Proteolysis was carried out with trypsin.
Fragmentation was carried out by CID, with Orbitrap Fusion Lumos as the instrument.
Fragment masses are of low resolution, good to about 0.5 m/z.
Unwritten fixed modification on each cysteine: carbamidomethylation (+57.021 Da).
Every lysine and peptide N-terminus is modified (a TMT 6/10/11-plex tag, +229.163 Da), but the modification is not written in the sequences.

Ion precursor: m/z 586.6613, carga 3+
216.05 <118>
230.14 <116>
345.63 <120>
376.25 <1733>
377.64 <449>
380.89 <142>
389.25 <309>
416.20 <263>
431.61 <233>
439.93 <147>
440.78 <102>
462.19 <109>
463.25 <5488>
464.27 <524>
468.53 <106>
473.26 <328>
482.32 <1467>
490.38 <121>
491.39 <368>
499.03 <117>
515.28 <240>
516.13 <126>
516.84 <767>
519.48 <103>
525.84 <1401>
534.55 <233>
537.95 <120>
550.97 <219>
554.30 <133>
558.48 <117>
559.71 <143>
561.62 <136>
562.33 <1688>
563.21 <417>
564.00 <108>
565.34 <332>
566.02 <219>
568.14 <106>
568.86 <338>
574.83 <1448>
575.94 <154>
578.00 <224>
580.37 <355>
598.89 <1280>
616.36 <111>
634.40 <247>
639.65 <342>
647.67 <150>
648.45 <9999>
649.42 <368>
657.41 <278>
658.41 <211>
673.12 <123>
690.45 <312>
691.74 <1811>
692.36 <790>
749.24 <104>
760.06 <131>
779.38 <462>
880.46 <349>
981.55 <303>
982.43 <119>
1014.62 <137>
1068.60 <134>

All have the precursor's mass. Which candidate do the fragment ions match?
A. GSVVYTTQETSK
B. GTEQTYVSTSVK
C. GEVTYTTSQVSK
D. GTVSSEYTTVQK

Candidate C, GEVTYTTSQVSK.

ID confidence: very strong, 99%
Marked peaks: {"y(1)": 376.25, "y(5)++": 389.25, "b(2)": 416.20, "y(2)": 463.25, "y(2) M+1": 464.27, "b(7)-H2O++": 482.32, "b(7)++": 491.39, "b(3)": 515.28, "b(8)-H2O++": 525.84, "y(3)": 562.33, "y(3) M+1": 563.21, "b(9)++": 598.89, "b(10)++": 648.45, "y(4)": 690.45, "b(11)++": 691.74, "b(5)": 779.38, "b(6)": 880.46, "b(7)": 981.55, "b(7) M+1": 982.43}